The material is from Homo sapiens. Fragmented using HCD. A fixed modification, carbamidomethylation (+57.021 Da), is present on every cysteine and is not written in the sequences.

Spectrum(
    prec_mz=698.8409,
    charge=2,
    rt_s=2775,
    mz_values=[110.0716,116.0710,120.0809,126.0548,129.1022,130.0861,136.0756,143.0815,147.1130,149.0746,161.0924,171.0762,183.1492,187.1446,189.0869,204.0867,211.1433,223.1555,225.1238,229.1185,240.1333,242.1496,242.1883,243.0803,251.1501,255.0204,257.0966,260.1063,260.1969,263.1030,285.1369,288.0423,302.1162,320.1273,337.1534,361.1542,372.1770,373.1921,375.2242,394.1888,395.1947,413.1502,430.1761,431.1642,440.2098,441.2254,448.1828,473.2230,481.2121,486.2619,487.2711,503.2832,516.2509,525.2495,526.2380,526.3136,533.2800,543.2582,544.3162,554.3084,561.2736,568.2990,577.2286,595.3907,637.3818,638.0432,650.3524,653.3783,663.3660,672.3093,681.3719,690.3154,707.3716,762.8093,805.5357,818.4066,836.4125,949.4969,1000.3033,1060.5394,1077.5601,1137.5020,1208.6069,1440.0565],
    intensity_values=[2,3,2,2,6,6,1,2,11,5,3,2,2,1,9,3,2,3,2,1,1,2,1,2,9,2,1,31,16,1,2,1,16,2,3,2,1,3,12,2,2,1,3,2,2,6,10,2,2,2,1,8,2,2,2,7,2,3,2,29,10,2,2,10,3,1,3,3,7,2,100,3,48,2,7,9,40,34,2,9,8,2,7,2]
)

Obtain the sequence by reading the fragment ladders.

The precursor has m/z 698.8409 and charge 2+, which gives a neutral mass of 1395.667 Da.

Reading from the C-terminal end, the y series starts at water plus a proton (19.018):
y1 147.1130: +128.0952 = K
y2 260.1969: +113.0839 = L/I
y3 375.2242: +115.0273 = D
y4 503.2832: +128.0590 = Q
y5 650.3524: +147.0692 = F
y6 707.3716: +57.0192 = G
y7 836.4125: +129.0409 = E
y8 949.4969: +113.0844 = L/I
y9 1077.5601: +128.0632 = Q
y10 1208.6069: +131.0468 = M
How far from the last y ion to MH+? 188.07 = maybe G + M, or S + T; order not shown

b series, reading in from the N-terminus, initial value a proton (1.007):
b2 189.0869: +188.0796 = maybe G + M, or S + T; order not shown
b3 320.1273: +131.0404 = M
b4 448.1828: +128.0555 = Q
b5 561.2736: +113.0908 = L/I
b6 690.3154: +129.0418 = E
b(n) 1137.5020: +447.1866 = a gap that this step does not resolve
End of the b ladder to MH+ - H2O: 241.16 = maybe K + L/I, or L/I + Q; order not shown

Result: {188.0796}MQLEGFQDLK, incomplete where a mass is shown. L stands for leucine or isoleucine, which have the same mass.

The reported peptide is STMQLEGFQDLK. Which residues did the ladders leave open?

ST weighs 188.080, for the gap of 188.0796.
Calculated mass 1395.670 Da; observed 1395.667 Da.

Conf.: 99%
Peak annotations: immonium F 120.0809, y1-H2O 129.1022, y1-NH3 130.0861, y1 147.1130, a2 161.0924, b2-H2O 171.0762, b2 189.0869, internal-DL 229.1185, internal-QL 242.1496, y2-H2O 242.1883, internal-MQ 260.1063, y2 260.1969, b3-H2O 302.1162, b3 320.1273, internal-TMQ 361.1542, internal-MQL 373.1921, y3 375.2242, b4-H2O 430.1761, b4-NH3 431.1642, b4 448.1828, y4-NH3 486.2619, y4 503.2832, a5 533.2800, b5-H2O 543.2582, b5 561.2736, y5 650.3524, b6-H2O 672.3093, b6 690.3154, y6 707.3716, y7-H2O 818.4066, y7 836.4125, y8 949.4969, y9-NH3 1060.5394, y9 1077.5601, b10 1137.5020, y10 1208.6069